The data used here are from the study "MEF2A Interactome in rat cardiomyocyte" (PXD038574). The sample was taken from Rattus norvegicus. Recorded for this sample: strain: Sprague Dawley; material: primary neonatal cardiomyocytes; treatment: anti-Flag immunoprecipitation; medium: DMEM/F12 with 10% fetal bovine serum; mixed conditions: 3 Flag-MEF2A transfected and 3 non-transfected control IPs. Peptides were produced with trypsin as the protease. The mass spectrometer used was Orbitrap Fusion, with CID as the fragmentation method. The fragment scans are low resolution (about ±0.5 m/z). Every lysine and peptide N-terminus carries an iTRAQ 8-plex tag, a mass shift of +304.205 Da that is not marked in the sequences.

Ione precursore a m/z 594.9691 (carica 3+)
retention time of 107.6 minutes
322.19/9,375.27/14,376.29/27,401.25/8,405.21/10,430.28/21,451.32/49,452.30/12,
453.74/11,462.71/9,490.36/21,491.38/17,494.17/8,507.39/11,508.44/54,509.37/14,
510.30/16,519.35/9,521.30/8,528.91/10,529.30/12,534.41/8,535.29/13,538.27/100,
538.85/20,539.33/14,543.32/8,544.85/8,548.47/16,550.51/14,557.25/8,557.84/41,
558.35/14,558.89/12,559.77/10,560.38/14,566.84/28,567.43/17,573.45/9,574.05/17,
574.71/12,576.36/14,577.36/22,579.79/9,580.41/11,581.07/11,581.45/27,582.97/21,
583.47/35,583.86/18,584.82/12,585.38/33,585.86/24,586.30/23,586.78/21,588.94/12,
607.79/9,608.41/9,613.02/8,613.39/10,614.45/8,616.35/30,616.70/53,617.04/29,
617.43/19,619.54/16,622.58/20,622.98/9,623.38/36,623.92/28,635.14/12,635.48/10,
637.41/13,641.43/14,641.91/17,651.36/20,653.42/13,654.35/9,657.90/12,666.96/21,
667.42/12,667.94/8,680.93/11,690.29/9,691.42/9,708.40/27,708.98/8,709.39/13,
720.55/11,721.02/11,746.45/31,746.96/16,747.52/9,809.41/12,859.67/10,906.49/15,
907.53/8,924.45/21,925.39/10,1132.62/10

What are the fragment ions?
- 322.19: y2+
- 376.29: b1+
- 405.21: y7++
- 451.32: y3+
- 452.30: y3+ iso1
- 462.71: y8++
- 519.35: y9++
- 521.30: y4-NH3+
- 538.27: y4+
- 557.84: b8-H2O++
- 560.38: b3+
- 566.84: b8++
- 623.38: b9++
- 651.36: y5+
- 666.96: b10++
- 708.40: y6+
- 746.45: b4+
- 809.41: y7+
- 924.45: y8+
- 925.39: y8+ iso1
- 1132.62: b8+

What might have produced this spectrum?
APSWIDTGLSEM(ox)R, confident, 99%

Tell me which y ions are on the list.
y2, y3, y4, y5, y6, y7, y8 and y9.

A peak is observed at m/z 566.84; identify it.
The peak at m/z 566.84 comes from b8++, that is, the first 8 residues (APSWIDTG), charge 2+.

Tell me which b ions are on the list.
b1, b3, b4, b8, b9 and b10.